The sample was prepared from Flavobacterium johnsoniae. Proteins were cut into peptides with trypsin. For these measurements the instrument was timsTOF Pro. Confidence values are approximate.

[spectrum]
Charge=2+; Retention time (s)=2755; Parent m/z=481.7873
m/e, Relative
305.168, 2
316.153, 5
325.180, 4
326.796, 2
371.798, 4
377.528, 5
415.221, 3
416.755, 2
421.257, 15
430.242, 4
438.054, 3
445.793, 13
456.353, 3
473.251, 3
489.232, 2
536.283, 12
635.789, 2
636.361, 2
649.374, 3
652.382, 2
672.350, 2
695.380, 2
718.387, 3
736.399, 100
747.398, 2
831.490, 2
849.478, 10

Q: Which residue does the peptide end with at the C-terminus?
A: That is arginine (R).

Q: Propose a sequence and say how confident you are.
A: LISLDVFR
P(correct): 99%

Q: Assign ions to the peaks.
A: y3 = 421.257; y4 = 536.283; y5 = 649.374; y6 = 736.399; y7 = 849.478; y6-H2O = 718.387; internal-SLD = 316.153; internal-SLDV = 415.221

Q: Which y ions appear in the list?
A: y3, y4, y5, y6 and y7.